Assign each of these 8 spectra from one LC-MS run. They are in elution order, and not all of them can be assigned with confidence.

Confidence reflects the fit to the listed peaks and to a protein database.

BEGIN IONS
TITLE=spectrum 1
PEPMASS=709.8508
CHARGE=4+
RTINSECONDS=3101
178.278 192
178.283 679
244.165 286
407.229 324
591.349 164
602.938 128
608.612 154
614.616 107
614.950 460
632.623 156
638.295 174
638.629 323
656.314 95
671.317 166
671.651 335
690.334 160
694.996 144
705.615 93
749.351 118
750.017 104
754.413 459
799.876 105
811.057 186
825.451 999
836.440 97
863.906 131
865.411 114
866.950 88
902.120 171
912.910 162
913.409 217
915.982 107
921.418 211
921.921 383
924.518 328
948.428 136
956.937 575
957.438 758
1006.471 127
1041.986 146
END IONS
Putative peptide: QEFKEQHNLEISDQDAVAYALYPK
Confidence: 90%
PTMs: none; Formula: C127H190N32O42; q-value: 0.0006; Species: Bacillus subtilis; Order not fixed by the main ion series: Q1-D13, A20-L21, P23-K24
Peaks accounted for:
244.165 y2
407.229 y3
591.349 y5
754.413 y6
825.451 y7
924.518 y8
799.876 b13^2+
863.906 b14^2+
921.418 b15^2+
614.616 b15^3+
956.937 b16^2+
638.295 b16^3+
1006.471 b17^2+
671.317 b17^3+
1041.986 b18^2+
694.996 b18^3+
749.351 b19^3+
690.334 b11-17^2+
912.910 b15-17^2+
948.428 b16-17^2+
638.629 b16^3+ 13C
671.651 b17^3+ 13C
913.409 b15-17^2+ 13C
921.921 b15^2+ 13C
957.438 b16^2+ 13C

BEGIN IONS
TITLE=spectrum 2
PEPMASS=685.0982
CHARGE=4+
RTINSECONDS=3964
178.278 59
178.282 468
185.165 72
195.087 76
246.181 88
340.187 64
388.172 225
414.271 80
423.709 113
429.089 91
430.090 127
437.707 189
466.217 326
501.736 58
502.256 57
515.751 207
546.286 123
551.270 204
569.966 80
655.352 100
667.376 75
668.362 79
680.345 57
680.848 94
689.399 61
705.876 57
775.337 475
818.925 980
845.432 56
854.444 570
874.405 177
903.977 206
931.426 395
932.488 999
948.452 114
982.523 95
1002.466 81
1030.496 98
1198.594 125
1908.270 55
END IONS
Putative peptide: GHPEPEGAVGVAPEIVHLVETEEDVK
Confidence: 90%
PTMs: none; Formula: C120H189N31O42; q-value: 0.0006; Species: Bacillus subtilis; Order not fixed by the main ion series: G1-H2, P3-A8, I15-L18, V19-D24, V25-K26
Peaks accounted for:
246.181 y2
948.452 y8
705.876 y12^2+
818.925 y14^2+
546.286 y14^3+
854.444 y15^2+
569.966 y15^3+
903.977 y16^2+
932.488 y17^2+
195.087 b2
775.337 b8
388.172 b8^2+
874.405 b9
437.707 b9^2+
931.426 b10
466.217 b10^2+
1030.496 b11
515.751 b11^2+
551.270 b12^2+
1198.594 b13
845.432 y15-18^2+
680.848 precursor-17^4+
340.187 internal-PEI
689.399 internal-PEIVHL

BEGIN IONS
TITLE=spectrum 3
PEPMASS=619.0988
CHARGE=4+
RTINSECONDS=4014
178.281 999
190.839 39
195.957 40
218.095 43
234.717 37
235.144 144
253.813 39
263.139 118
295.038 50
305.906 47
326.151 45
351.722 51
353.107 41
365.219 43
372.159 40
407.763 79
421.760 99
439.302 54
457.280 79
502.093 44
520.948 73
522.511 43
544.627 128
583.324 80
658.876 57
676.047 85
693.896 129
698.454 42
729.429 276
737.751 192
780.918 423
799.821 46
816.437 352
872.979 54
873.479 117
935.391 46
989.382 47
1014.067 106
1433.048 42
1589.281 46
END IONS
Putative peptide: YVGKPAIIAC[+71.0371]ADETLIEQLVKK
Confidence: 90%
Species: Bacillus subtilis
Peaks accounted for:
693.896 y12^2+
780.918 y13^2+
520.948 y13^3+
816.437 y14^2+
544.627 y14^3+
872.979 y15^2+
676.047 y18^3+
737.751 y20^3+
263.139 b2
729.429 b7
365.219 b7^2+
421.760 b8^2+
457.280 b9^2+
235.144 a2

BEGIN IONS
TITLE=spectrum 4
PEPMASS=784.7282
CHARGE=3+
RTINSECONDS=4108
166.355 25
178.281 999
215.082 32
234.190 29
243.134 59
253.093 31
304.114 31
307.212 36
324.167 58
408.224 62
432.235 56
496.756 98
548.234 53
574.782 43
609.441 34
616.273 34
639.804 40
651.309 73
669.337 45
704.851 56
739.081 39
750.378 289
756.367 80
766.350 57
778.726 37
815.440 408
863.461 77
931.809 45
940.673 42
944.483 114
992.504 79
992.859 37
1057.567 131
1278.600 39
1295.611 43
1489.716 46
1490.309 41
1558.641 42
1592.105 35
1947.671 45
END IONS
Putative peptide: HDVIDAVLESSELEPYSALHK
Confidence: 90%
PTMs: none; Formula: C104H162N26O36; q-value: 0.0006; Species: Bacillus subtilis; Order not fixed by the main ion series: H1-D2, V3-A6, S10-E12, P15-K21
Peaks accounted for:
815.440 y7
408.224 y7^2+
944.483 y8
1057.567 y9
1489.716 y13
253.093 b2
651.309 b6
750.378 b7
863.461 b8
432.235 b8^2+
992.504 b9
496.756 b9^2+
1295.611 b12
704.851 b13^2+
574.782 b11-18^2+
324.167 a3
778.726 precursor-18^3+
243.134 internal-LE
304.114 internal-ESS
669.337 internal-PYSALH

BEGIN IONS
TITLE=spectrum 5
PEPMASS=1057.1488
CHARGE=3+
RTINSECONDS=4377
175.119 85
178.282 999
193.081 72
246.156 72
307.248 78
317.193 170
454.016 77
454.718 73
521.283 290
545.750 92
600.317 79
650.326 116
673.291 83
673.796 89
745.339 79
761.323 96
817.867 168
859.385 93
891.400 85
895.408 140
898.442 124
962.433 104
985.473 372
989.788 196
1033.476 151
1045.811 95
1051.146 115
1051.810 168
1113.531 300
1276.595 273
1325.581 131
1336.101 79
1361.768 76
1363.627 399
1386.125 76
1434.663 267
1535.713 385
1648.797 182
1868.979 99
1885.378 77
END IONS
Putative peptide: QVHTDYFAAGADC[+71.0371]AITASYQSTFEGFAAR
Confidence: 90%
Species: Bacillus subtilis
Peaks accounted for:
175.119 y1
246.156 y2
317.193 y3
521.283 y5
650.326 y6
898.442 y8
985.473 y9
1113.531 y10
1276.595 y11
1363.627 y12
1434.663 y13
1535.713 y14
1648.797 y15
891.400 b7
962.433 b8
1033.476 b9
545.750 b10^2+
761.323 b14^2+
817.867 b15^2+
859.385 b16-18^2+
1051.146 precursor-18^3+

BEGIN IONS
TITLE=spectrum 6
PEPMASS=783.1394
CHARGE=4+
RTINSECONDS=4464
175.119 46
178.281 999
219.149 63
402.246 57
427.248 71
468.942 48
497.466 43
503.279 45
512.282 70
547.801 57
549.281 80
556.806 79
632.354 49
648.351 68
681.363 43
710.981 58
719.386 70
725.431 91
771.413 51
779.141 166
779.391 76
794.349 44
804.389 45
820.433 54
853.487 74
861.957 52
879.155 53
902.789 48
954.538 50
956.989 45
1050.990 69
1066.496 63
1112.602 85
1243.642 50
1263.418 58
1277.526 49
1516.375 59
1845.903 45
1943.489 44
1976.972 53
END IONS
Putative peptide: RLVEVQQTSAMLTTFNEVDM(+15.99)TAVM(+15.99)NLR
Confidence: 55%
Competing matches: RLVEVQQTSAM(+15.99)LTTFNEVDMTAVM(+15.99)NLR 35%
The fragments leave the site open.
Species: Bacillus subtilis
Peaks accounted for (top candidate):
175.119 y1
402.246 y3
549.281 y4
648.351 y5
719.386 y6
820.433 y7
725.431 b6
853.487 b7
427.248 b7^2+
954.538 b8
1112.602 b10
556.806 b10^2+
1243.642 b11
512.282 b9-18^2+
547.801 b10-18^2+

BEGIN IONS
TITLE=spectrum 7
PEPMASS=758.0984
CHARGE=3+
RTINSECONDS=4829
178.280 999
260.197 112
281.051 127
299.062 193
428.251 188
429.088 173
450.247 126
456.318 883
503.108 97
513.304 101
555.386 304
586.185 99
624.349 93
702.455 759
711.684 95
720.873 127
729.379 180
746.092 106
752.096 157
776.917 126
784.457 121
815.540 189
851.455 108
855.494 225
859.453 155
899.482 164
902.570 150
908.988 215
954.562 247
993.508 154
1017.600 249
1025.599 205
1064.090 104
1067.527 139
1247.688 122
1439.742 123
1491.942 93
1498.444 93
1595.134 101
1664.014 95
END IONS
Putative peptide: KDINISIAVATEDSLFVPVIK
Confidence: 99%
PTMs: none; Formula: C104H174N24O32; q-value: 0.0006; Species: Bacillus subtilis; Order not fixed by the main ion series: K1-I7, T11-E12, P18-V19, I20-K21
Peaks accounted for:
260.197 y2
456.318 y4
555.386 y5
702.455 y6
815.540 y7
902.570 y8
1017.600 y9
1247.688 y11
624.349 y11^2+
784.457 b7
855.494 b8
428.251 b8^2+
954.562 b9
1025.599 b10
513.304 b10^2+
729.379 b14^2+
859.453 b16^2+
908.988 b17^2+
1064.090 y20-17^2+
1439.742 b14-18
776.917 b15-18^2+
752.096 precursor-18^3+

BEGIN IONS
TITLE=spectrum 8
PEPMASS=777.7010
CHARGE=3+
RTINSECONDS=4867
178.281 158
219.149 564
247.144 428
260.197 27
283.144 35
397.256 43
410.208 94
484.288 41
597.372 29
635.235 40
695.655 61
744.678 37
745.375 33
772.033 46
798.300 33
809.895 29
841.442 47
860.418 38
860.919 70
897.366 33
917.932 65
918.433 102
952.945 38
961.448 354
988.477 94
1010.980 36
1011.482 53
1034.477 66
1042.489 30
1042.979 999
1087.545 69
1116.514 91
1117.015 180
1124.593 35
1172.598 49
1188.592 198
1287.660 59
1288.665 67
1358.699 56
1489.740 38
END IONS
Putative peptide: VFYSDTEMAVTVM(+15.99)EDLSHLK
Confidence: 99%
PTMs: oxidation on M13; Formula: C102H159N23O35S2; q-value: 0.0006; Species: Bacillus subtilis; Order not fixed by the main ion series: E14-D15, L19-K20
Peaks accounted for:
260.197 y2
397.256 y3
484.288 y4
597.372 y5
841.442 y7
988.477 y8
1087.545 y9
1188.592 y10
1287.660 y11
1358.699 y12
1489.740 y13
745.375 y13^2+
809.895 y14^2+
860.418 y15^2+
917.932 y16^2+
961.448 y17^2+
1042.979 y18^2+
695.655 y18^3+
1116.514 y19^2+
744.678 y19^3+
247.144 b2
410.208 b3
1124.593 y10-64
1010.980 y18-64^2+
219.149 a2
772.033 precursor-17^3+
860.919 y15^2+ 13C
918.433 y16^2+ 13C
1011.482 y18-64^2+ 13C
1117.015 y19^2+ 13C
1288.665 y11 13C

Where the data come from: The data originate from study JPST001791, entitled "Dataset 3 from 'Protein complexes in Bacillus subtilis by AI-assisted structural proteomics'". The sample analysed here came from Bacillus subtilis subsp. subtilis str. 168. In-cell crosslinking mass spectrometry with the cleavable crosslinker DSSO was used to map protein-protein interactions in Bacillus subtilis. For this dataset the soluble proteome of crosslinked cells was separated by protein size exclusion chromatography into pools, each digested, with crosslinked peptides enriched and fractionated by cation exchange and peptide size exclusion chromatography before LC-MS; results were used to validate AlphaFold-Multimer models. Cells crosslinked in suspension with DSSO, lysed; soluble proteome fractionated by protein SEC into pools; tryptic digestion; crosslinked peptides enriched by SCX and separated by peptide SEC; Orbitrap Fusion Lumos or Q Exactive HF LC-MS/MS. Recorded for this sample: strain: 168; material: cells, soluble proteome; treatment: in-cell crosslinking with DSSO; extract: crosslinked peptides enriched by cation exchange and size exclusion chromatography. Digestion enzyme: trypsin. Spectra from Orbitrap Fusion Lumos.